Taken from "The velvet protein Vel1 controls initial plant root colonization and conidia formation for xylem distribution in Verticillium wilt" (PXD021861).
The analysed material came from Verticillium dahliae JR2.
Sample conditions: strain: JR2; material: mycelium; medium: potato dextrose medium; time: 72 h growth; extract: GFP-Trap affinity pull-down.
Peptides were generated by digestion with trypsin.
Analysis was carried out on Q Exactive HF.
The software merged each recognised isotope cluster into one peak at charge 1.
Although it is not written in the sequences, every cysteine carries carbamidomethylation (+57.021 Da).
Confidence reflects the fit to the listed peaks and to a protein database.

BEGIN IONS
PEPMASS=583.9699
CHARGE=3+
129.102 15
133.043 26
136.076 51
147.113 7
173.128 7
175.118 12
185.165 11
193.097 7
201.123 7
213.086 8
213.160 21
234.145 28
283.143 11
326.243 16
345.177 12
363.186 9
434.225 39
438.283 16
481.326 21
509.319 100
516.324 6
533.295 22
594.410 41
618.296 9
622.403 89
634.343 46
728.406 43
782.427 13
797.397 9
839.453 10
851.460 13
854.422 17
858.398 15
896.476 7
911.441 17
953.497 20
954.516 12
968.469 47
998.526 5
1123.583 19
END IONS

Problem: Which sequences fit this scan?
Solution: RPLAALCGGGYTVAESK
Estimated confidence: very strong
Other possibilities: none close

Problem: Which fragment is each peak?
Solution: 509.319 is b5 | 622.403 is b6 | 136.076 is immonium Y | 968.469 is y10 | 634.343 is y6 | 594.410 is a6 | 434.225 is y4 | 234.145 is y2 | 133.043 is immonium C(cam) | 533.295 is y5 | 481.326 is a5 | 953.497 is b10 | 911.441 is y9 | 854.422 is y8 | 438.283 is b4 | 129.102 is y1-H2O | 782.427 is b7 | 175.118 is b3-H2O++ | 345.177 is y3-H2O | 839.453 is b8 | 797.397 is y7 | 363.186 is y3 | 147.113 is y1 | 896.476 is b9 | 201.123 is internal TV | 173.128 is internal TV-CO